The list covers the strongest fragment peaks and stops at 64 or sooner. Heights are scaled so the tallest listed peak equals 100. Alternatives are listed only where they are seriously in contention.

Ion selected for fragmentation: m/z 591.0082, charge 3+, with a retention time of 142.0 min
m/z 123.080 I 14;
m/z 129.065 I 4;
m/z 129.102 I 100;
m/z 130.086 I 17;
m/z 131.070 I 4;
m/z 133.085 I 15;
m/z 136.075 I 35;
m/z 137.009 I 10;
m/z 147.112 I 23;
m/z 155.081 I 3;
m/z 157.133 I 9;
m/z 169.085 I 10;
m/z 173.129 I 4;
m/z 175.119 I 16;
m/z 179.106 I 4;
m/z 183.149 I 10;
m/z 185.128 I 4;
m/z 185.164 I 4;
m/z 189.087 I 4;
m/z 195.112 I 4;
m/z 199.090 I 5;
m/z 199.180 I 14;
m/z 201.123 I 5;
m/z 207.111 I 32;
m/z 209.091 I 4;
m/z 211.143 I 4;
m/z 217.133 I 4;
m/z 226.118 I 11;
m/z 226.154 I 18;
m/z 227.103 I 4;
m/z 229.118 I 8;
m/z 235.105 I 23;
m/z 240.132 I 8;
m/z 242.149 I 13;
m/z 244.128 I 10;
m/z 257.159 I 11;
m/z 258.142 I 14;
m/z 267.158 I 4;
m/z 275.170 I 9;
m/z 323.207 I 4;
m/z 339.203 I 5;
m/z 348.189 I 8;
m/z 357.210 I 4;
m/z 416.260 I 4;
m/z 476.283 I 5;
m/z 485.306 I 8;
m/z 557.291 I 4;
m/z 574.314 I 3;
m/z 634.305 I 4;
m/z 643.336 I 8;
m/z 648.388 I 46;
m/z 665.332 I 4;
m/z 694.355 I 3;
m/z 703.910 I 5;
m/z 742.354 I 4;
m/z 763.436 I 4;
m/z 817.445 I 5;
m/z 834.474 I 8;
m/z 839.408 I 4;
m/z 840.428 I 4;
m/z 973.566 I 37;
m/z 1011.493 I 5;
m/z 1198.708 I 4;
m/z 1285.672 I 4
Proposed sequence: SFLQPPKPLSSLSTLR
Estimated confidence: 99%
Mods: none
Elemental formula: C81H135N21O23
Mass error: -0.7 ppm
Share of listed intensity explained: 27%
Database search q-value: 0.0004
Precursor neutral mass: 1770.003 Da
Residues the ladder does not order: S1-F2, P6-K7, P8-L9, S10-L12, S13-L15
Explained peaks: 175.12 y1; 207.11 a2; 235.11 b2; 323.21 internal PPK; 339.20 internal LQP; 348.19 b3; 476.28 y4; 648.39 y12++; 703.91 y13-NH3++; 763.44 y7; 973.57 y9; 1198.71 y11

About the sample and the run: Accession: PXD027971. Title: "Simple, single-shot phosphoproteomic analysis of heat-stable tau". Species listed for the study: Macaca mulatta and Rattus norvegicus. Conditions of this sample: material: dorsolateral prefrontal cortex; time: 28.6 years of age; age group: aged; extract: heat-stable fraction, total lysate (unenriched). Proteolysis was carried out with trypsin. Note that the instrument was Q Exactive.